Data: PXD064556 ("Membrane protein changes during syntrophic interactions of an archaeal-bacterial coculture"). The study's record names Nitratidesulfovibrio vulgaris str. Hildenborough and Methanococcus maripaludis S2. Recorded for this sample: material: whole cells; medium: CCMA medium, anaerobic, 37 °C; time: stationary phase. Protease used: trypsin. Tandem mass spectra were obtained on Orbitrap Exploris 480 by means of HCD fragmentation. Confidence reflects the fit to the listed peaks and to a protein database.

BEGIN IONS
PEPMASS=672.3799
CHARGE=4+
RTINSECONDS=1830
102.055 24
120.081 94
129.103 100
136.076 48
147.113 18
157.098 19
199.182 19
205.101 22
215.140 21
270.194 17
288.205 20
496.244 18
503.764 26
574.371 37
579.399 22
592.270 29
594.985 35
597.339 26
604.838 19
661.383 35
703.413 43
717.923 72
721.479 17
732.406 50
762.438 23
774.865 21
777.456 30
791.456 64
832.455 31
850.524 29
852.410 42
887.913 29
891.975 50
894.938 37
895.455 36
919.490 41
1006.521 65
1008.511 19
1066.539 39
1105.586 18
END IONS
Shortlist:
1. LRPLVAAEKDDLLFVSSEESAIRK | confident
Species: Methanococcus maripaludis; Residues whose order the peaks leave open: L1-R2, P3-V5, K9-D11, S20-R23
Ion assignments: 102.055 (imm. E); 120.081 (imm. F); 129.103 (y1-H2O); 147.113 (y1); 270.194 (b2); 503.764 (y9++); 574.371 (y5); 579.399 (b5); 604.838 (b11++); 661.383 (b12++); 703.413 (y6); 717.923 (b13++); 721.479 (b7); 791.456 (b14++); 832.455 (y7); 850.524 (b8); 919.490 (y8); 1006.521 (y9); 1105.586 (y10)
Probably mixed in: IDRFTVYNGVENIDFKS (3+), giving 496.244 (y4); 732.406 (b6); 852.410 (y7); 1008.511 (y9); 1066.539 (b9)